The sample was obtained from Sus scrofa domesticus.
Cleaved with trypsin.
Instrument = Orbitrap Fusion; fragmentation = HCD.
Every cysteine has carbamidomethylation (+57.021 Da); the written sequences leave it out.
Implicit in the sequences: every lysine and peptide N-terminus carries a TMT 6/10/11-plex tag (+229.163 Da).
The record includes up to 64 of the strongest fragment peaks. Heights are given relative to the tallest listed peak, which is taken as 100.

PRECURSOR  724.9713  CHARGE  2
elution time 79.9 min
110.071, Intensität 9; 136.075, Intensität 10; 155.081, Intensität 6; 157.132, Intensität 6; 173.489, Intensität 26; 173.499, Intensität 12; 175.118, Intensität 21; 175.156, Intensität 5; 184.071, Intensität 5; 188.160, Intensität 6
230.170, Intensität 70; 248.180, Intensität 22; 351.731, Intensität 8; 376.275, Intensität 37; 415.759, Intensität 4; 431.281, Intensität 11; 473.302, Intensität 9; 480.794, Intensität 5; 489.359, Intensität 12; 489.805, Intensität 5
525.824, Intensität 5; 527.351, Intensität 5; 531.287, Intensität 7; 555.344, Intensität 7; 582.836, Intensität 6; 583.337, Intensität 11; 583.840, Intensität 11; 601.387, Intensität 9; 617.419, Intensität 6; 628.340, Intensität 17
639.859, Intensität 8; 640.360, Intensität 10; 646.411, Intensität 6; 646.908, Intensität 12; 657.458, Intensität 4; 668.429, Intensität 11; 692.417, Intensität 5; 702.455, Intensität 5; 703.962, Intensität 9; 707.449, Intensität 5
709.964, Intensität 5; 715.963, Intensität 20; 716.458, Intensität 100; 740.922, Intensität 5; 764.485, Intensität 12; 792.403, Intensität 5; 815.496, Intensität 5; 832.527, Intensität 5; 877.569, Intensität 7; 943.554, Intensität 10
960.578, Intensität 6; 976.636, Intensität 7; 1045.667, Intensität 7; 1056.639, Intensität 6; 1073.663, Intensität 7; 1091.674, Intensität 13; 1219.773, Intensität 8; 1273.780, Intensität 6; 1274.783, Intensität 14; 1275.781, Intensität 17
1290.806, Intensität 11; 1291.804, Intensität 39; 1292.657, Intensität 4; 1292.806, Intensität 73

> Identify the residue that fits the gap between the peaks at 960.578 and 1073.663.
Gap: 113.085 | Match: leucine or isoleucine (L/I) | Residue mass: 113.084

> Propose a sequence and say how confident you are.
SRVIFQLK
ID confidence: confident
Also possible: none

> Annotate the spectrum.
716.458 is precursor-NH3++, 230.170 is tag ion, 376.275 is y1+, 715.963 is precursor-H2O++, 764.485 is y4+, 489.359 is y2+, 668.429 is b4-NH3+, 943.554 is b6-NH3+, 473.302 is b2+, 1073.663 is b7+, 555.344 is b3-NH3+, 1045.667 is a7+, 976.636 is y6+, 877.569 is y5+, 960.578 is b6+, 617.419 is y3+, 1056.639 is b7-NH3+, 832.527 is b5+, 815.496 is b5-NH3+, 480.794 is b6++

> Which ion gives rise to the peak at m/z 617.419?
The peak at m/z 617.419 belongs to y3+, i.e. the last 3 residues (QLK), charge 1+.